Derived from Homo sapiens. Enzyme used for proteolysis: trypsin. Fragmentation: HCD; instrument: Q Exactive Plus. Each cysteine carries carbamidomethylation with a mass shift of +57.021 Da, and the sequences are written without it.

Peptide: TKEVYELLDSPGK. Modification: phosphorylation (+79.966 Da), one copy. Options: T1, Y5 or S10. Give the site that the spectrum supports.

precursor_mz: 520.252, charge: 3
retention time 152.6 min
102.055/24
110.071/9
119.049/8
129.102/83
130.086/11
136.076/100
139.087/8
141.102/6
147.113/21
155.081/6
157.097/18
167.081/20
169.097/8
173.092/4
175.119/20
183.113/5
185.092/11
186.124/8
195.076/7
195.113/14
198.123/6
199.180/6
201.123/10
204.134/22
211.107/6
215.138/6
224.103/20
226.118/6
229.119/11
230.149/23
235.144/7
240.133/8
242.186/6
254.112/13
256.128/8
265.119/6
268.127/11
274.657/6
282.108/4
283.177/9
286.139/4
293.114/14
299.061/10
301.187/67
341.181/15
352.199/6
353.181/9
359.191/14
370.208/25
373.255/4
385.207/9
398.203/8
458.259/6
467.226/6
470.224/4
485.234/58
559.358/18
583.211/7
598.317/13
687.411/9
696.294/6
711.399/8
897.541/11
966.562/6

The modification is located at S10, i.e. TKEVYELLDS(ph)PGK. The site that agrees with y5+ at 583.211 and y6+ at 696.294 is S10 and not Y5. What is seen for b2+ at 230.149, b3+ at 359.191 and y5+ at 583.211 fits S10 and does not fit T1.

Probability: 99%
What each peak is: 136.08: Imm-Y; 129.10: y1-H2O+; 301.19: y3+; 485.23: y5-H3PO4+; 370.21: y4-H3PO4+; 102.06: Imm-E; 230.15: b2+; 204.13: y2+; 147.11: y1+; 341.18: b3-H2O+; 359.19: b3+; 293.11: int YE; 598.32: y6-H3PO4+; 130.09: y1-NH3+; 229.12: int EV; 201.12: int EV-CO; 283.18: y3-H2O+; 186.12: y2-H2O+; 711.40: y7-H3PO4+; 583.21: y5+; 155.08: int PG; 696.29: y6+; 265.12: int YE-CO; 458.26: b4+; 211.11: int EV-H2O